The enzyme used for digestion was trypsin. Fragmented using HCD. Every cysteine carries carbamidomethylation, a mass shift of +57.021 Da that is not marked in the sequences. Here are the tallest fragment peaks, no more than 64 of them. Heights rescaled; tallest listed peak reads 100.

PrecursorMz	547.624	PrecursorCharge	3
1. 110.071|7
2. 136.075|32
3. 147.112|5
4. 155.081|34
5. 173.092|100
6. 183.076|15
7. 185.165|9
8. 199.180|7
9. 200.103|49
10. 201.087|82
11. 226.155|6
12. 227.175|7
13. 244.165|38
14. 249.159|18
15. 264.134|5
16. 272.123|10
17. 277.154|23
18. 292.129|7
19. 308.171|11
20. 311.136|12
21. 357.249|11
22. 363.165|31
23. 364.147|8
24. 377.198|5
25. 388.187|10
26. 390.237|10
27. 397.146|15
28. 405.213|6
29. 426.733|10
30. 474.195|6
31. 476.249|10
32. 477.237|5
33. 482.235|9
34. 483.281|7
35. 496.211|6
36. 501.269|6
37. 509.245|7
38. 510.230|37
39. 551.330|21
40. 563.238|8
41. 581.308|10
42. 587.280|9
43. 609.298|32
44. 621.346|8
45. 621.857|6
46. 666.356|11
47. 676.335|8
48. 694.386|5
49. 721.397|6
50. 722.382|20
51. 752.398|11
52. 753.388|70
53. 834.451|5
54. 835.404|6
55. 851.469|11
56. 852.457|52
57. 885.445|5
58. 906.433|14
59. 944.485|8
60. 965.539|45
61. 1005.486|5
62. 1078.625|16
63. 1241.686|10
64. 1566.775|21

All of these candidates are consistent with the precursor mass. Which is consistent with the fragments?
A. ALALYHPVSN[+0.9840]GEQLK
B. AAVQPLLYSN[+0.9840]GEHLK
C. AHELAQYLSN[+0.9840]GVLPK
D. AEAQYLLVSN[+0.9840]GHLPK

AEAQYLLVSN[+0.9840]GHLPK, candidate D.

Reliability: secure
Peaks accounted for: 110.07 is imm(H), 136.08 is imm(Y), 147.11 is y1, 173.09 is a2, 183.08 is b2-H2O, 199.18 is internal LL-CO, 200.10 is internal AQ, 201.09 is b2, 226.16 is y2-H2O, 227.18 is internal LL, 244.17 is y2, 249.16 is internal YL-CO, 264.13 is internal QY-CO, 272.12 is b3, 277.15 is internal YL, 292.13 is internal QY, 308.17 is internal GHL, 357.25 is y3, 363.17 is internal AQY, 377.20 is y7^2, 390.24 is internal YLL, 397.15 is internal SN[+0.9840]GH, 405.21 is internal QYL, 426.73 is y8^2, 476.25 is internal AQYL, 551.33 is y5, 621.35 is y11^2, 666.36 is y6, 676.34 is b6, 753.39 is y7, 834.45 is y8-H2O, 852.46 is y8, 965.54 is y9, 1078.63 is y10, 1241.69 is y11